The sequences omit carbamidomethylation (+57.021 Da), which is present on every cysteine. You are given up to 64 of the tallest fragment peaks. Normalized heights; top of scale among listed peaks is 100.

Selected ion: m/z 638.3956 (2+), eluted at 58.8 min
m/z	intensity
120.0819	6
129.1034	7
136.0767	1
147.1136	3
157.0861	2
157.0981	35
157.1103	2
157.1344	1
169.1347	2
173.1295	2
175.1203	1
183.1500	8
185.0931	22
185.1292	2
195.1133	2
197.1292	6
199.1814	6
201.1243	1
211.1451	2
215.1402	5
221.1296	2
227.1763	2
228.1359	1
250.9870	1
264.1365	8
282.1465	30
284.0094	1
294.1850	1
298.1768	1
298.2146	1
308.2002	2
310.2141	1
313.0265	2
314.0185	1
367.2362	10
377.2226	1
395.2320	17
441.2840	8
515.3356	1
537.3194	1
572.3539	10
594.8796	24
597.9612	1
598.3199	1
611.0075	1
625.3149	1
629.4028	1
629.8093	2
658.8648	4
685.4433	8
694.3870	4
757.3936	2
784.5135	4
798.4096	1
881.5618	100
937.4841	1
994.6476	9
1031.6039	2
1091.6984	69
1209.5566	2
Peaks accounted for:
m/z 157.10: a2
m/z 157.11: y1-H2O
m/z 169.13: int PV-CO
m/z 175.12: y1
m/z 183.15: int PL-CO
m/z 185.09: b2
m/z 195.11: int PP
m/z 197.13: int PV
m/z 211.15: int PL
m/z 228.14: int GLG
m/z 264.14: b3-H2O
m/z 282.15: b3
m/z 308.20: int PPL
m/z 310.21: int LPV
m/z 367.24: a4
m/z 377.22: b4-H2O
m/z 395.23: b4
m/z 441.28: y9^2
m/z 515.34: y5
m/z 572.35: y6
m/z 594.88: y12^2
m/z 685.44: y7
m/z 784.51: y8
m/z 881.56: y9
m/z 994.65: y10
m/z 1091.70: y11
Peptide: SPPLPVLGLGGLR
Probability: 0.99
Close rivals: n/a
Mods: none
Chemical formula: C59H102N16O15
Precursor error: +4.4 ppm
Intensity explained: 84%
Backbone bonds with an ion: 9 of 12
Protein match: Dual specificity protein phosphatase 6 (DUSP6, Q16828)
Position in protein: 159-171
Organism: Homo sapiens
Observed mass: 1274.777 Da

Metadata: The sample material stems from Homo sapiens. Peptides were fragmented with HCD.